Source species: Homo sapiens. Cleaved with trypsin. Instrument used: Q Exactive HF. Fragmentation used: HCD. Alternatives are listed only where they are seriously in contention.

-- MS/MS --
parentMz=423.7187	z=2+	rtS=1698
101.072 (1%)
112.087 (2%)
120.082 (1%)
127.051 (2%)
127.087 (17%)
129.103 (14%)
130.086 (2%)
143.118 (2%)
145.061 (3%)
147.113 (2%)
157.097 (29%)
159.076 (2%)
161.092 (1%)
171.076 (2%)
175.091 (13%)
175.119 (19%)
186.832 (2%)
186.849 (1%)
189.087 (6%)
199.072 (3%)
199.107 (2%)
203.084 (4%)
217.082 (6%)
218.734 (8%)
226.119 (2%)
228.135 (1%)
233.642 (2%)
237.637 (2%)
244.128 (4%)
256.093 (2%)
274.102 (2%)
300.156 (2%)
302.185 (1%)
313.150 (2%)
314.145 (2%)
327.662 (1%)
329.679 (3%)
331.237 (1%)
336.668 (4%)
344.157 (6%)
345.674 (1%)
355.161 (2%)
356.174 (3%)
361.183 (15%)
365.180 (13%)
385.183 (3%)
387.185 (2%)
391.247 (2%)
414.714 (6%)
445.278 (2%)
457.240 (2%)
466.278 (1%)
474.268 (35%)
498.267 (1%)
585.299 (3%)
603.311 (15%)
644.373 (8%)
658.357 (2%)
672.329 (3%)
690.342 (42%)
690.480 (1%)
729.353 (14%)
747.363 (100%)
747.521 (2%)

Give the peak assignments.
747.363,y6
690.342,y5
474.268,y3
157.097,b2
175.119,y1
361.183,y2
603.311,y4
729.353,y6-H2O
129.103,a2
365.180,y6-H2O^2
217.082,internal SE
344.157,y2-NH3
414.714,parent-H2O^2
189.087,internal SE-CO
336.668,y5-H2O^2
244.128,b3
145.061,internal GS
585.299,y4-H2O
199.072,internal SE-H2O
355.161,b4-H2O
256.093,internal GSE-H2O
300.156,internal IE[Carbamidomethyl]
127.051,internal GS-H2O
274.102,internal GSE
387.185,internal GSEI
226.119,b3-H2O
457.240,y3-NH3
112.087,immonium R-NH3
345.674,y5^2

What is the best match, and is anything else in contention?
VGSEIE[Carbamidomethyl]R
Reliability: very likely

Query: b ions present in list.
b2 and b3.

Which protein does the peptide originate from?
Heterogeneous nuclear ribonucleoprotein M (HNRNPM, P52272), residues 430 to 436.

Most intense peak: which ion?
What appears at m/z 747.363 is y6, namely the last 6 residues (GSEIER), charge 1+.